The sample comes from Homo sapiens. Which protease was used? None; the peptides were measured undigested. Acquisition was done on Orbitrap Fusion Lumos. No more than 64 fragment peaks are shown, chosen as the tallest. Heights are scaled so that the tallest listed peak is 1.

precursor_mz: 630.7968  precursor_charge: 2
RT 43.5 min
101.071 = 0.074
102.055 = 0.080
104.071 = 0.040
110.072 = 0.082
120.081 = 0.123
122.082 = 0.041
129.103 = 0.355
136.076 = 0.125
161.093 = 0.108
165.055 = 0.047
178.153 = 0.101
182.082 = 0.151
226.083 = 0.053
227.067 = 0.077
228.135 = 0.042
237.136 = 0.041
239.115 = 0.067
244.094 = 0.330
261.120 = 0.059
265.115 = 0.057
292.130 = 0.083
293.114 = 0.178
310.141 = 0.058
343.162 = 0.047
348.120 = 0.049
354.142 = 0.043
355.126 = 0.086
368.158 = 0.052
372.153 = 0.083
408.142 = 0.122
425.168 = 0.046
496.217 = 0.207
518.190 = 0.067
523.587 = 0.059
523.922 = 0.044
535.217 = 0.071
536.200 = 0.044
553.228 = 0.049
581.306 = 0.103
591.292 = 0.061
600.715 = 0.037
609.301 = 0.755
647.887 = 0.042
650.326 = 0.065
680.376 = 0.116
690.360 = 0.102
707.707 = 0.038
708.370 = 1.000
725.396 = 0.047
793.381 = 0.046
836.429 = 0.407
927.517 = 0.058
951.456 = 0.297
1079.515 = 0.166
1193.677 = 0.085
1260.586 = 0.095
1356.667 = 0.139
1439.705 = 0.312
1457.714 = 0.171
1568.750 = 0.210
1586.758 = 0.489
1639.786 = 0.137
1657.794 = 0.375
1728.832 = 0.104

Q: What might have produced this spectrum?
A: {"HTEQLVQDQY": "very high"}

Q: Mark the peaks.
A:
- y1, 182.082
- y2, 310.141
- y3, 425.168
- y4, 553.228
- b2, 239.115
- b3, 368.158
- b4, 496.217
- b5, 609.301
- b6, 708.370
- b7, 836.429
- b8, 951.456
- b9, 1079.515
- y2-H2O, 292.130
- y2-NH3, 293.114
- y3-NH3, 408.142
- y4-H2O, 535.217
- y4-NH3, 536.200
- b5-H2O, 591.292
- b6-H2O, 690.360
- a5, 581.306
- a6, 680.376
- precursor, 1260.586
- int(VQ), 228.135
- int(QD), 244.094
- int(VQD), 343.162
- int(QDQ), 372.153
- imm(Q), 101.071
- imm(E), 102.055
- imm(H), 110.072
- imm(Y), 136.076